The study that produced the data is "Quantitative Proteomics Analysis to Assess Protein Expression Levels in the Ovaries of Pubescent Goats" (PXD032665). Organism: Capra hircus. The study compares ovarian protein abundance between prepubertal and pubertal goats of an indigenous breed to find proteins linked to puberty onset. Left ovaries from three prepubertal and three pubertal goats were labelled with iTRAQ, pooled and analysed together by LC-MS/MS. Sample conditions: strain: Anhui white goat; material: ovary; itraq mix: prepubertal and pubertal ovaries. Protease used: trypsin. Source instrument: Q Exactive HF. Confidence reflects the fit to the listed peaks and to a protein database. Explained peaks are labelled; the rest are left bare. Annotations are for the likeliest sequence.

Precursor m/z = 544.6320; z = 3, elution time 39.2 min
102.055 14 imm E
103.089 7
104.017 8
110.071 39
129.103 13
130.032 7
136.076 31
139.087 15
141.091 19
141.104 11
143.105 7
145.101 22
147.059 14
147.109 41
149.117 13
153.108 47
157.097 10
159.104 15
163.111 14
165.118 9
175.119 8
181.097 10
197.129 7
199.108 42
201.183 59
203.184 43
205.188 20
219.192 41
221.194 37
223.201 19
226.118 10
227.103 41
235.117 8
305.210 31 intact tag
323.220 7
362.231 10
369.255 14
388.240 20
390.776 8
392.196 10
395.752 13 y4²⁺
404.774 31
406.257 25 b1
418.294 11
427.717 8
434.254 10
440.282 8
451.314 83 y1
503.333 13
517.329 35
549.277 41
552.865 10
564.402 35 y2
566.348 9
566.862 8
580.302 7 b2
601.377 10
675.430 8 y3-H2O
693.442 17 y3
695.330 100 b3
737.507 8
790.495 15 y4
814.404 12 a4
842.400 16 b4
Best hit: [+304.2054]-TC[+71.0371]DFPEIK[+304.2054], 90%
Modified residues: an iTRAQ 8-plex tag on the N-terminus, propionamide on C2 and an iTRAQ 8-plex tag on K8 | Formula: C59[13C]14H118N16[15N]2O21S | Precursor mass error: -6.6 ppm | Share of listed intensity explained: 28% | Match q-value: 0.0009 | Order not shown by the fragments: none